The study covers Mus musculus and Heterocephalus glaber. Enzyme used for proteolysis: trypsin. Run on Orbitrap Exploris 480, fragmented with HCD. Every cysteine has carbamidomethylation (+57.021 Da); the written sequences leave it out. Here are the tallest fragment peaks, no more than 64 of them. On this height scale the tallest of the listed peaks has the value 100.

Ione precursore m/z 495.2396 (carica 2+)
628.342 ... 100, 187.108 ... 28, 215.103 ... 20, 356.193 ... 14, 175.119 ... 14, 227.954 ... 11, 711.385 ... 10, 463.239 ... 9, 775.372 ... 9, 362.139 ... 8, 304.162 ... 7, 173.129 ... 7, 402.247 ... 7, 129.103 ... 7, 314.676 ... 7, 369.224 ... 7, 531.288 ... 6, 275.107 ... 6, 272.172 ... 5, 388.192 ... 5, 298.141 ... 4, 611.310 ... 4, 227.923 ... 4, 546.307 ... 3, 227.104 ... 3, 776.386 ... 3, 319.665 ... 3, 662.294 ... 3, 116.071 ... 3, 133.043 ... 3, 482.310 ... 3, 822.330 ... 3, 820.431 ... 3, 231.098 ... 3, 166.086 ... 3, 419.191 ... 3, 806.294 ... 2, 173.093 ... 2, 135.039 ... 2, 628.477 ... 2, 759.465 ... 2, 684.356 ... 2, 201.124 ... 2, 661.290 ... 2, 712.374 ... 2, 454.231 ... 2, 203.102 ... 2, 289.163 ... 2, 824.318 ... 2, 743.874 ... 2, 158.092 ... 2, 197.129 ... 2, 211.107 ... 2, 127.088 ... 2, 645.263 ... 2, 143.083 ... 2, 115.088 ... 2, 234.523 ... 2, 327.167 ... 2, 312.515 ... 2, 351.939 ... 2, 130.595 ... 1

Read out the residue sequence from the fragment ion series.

Taking the precursor at m/z 495.2396 with its charge of 2+, we get a neutral mass of 988.465 Da.

y ladder, starting at 19.018 for water plus a proton, read from the C-terminus:
y1 175.119: +156.101 = R
y2 289.163: +114.044 = N
y3 402.247: +113.084 = L/I
y4 531.288: +129.041 = E
y5 628.342: +97.054 = P
y6 775.372: +147.030 = M(+15.99)
From the last y ion to the whole peptide (MH+): 214.10 = a mass that would fit D + V

b-ion series, N-terminus onward, starting at 1.007 (a proton):
b2 215.103: +214.096 = a mass that would fit D + V
b3 362.139: +147.036 = M(+15.99)

What the steps support is [214.096 Da]M(+15.99)PELNR; they leave the rest open. Any L could be I.

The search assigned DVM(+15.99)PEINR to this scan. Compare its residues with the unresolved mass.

214.096 = DV (calculated 214.095)
The peptide's calculated mass is 988.465 Da.

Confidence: near certain, 99%
Annotation: [(628.342, "y5"), (187.108, "a2"), (215.103, "b2"), (356.193, "y6-CH4SO^2"), (175.119, "y1"), (463.239, "p-CH4SO^2"), (775.372, "y6"), (362.139, "b3"), (402.247, "y3"), (314.676, "y5^2"), (531.288, "y4"), (388.192, "y6^2"), (298.141, "b3-CH4SO"), (611.310, "y5-NH3"), (227.104, "int(PE)"), (454.231, "int(PEIN)"), (289.163, "y2"), (158.092, "y1-NH3")]